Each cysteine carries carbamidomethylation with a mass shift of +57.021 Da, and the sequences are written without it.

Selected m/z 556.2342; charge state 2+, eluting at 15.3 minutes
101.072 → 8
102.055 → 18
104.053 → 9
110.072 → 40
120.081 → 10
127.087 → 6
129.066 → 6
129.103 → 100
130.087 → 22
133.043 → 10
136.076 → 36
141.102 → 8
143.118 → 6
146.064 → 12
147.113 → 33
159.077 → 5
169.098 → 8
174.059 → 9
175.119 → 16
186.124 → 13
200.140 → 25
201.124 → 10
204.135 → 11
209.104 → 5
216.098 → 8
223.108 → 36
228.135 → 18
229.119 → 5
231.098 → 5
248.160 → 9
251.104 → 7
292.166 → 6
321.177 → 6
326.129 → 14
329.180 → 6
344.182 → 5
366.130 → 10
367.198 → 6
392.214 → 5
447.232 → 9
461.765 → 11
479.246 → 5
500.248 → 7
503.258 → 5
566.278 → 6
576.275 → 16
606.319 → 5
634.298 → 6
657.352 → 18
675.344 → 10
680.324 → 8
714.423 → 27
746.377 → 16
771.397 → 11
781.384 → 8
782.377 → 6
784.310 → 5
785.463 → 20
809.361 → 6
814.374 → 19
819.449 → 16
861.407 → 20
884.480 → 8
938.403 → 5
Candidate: [Acetyl]-MEENSSASSK (0.99)
Modified residues: acetylation on the N-terminus
Elemental formula: C42H70N12O21S
Monoisotopic mass: 1110.4499 Da
Mass error: +3.5 ppm
Backbone bonds with an ion: 8 of 9
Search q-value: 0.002
Protein match: RNA-binding protein Musashi homolog 2-like (LOC116307714, A0A6P8JAN2)
Ions assigned: 102.06 -> immonium E, 104.05 -> immonium M, 129.10 -> y1-H2O, 130.09 -> y1-NH3, 146.06 -> a1, 147.11 -> y1, 174.06 -> b1, 321.18 -> y3, 392.21 -> y4, 479.25 -> y5, 566.28 -> y6, 680.32 -> y7, 809.36 -> y8, 938.40 -> y9

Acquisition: The material is from Actinia fragacea. Conditions of this sample: extract: SDT buffer protein extract, trypsin digest. Digestion of the proteins employed trypsin. Precursors were fragmented using HCD; instrument: Q Exactive HF.